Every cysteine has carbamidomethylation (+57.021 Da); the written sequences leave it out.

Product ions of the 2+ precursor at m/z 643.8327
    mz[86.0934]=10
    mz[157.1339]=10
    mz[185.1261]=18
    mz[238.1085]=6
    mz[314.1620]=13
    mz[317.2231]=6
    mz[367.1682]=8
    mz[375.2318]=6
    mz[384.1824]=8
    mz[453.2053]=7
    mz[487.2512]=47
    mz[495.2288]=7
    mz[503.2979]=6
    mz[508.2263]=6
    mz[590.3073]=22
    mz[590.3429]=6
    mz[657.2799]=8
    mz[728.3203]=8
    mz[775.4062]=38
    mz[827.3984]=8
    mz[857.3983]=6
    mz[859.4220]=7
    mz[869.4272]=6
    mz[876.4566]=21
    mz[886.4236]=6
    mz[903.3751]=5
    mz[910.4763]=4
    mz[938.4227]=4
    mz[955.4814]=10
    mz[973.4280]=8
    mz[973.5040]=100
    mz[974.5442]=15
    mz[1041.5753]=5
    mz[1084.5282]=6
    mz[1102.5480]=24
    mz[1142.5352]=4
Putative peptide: ALEPTGQSGEAVK
ID confidence: 0.99
Modifications: none; Calculated monoisotopic mass: 1285.6514 Da; Mass error: -0.4 ppm; Intensity explained: 64%; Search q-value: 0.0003; Protein: Negative elongation factor B (NELFB, Q8WX92); Protein's organism: Homo sapiens; Precursor neutral mass: 1285.651 Da; Stretches of unproven order: A1-L2, G6-Q7, S8-E10, A11-K13
Labelled peaks: 317.2231 y3; 590.3073 y6; 775.4062 y8; 876.4566 y9; 973.5040 y10; 487.2512 y10²⁺; 1102.5480 y11; 185.1261 b2; 859.4220 y9-NH3; 955.4814 y10-H2O; 1084.5282 y11-H2O; 157.1339 a2

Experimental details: Sample: Homo sapiens. The sample: strain: induced pluripotent stem cell line 606A1, passage 46; material: cell lysate. enzyme=trypsin. For these measurements the instrument was TripleTOF 5600.